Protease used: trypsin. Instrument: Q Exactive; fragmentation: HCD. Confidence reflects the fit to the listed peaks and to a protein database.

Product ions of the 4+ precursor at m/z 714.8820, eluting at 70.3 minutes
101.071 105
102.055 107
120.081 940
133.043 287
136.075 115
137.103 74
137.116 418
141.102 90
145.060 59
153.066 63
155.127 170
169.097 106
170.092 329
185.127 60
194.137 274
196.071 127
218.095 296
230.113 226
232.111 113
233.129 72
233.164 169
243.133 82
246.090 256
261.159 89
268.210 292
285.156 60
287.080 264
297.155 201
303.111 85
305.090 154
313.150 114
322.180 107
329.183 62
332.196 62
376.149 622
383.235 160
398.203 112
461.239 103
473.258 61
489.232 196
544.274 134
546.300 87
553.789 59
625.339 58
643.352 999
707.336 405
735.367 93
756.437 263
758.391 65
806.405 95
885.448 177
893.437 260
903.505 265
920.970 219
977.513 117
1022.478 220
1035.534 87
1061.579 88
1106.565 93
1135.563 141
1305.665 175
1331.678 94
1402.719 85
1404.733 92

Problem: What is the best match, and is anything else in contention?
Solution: NMGK(+8.01)PAQPALSR(+10.01)EELEALFLPYDLK(+8.01) - 98%

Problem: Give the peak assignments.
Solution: 643.35 -> y5; 120.08 -> imm. F; 376.15 -> int. PYD; 137.12 -> y1-H2O; 218.10 -> a2; 268.21 -> y2; 194.14 -> int. GK(+8.01); 903.51 -> y7; 756.44 -> y6; 246.09 -> b2; 920.97 -> b17++; 297.16 -> int. PAQ; 489.23 -> int. LPYD; 885.45 -> b16++; 155.13 -> y1; 233.16 -> int. LF-CO; 383.24 -> y3; 977.51 -> b18++; 136.08 -> imm. Y; 102.06 -> imm. E; 322.18 -> y5++; 169.10 -> int. PA; 101.07 -> imm. Q; 461.24 -> int. EALF; 735.37 -> b7; 141.10 -> int. PA-CO; 261.16 -> int. LF; 1061.58 -> y18++; 546.30 -> y4; 303.11 -> b3; 243.13 -> int. EL; 332.20 -> int. ALF; 185.13 -> int. AL; 625.34 -> y5-H2O

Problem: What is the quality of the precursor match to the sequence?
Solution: Against the calculated m/z of 714.8848, the error is -3.9 ppm.

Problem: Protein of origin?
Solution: RNA cytidine acetyltransferase (NAT10, Q9H0A0), residues 799 to 823.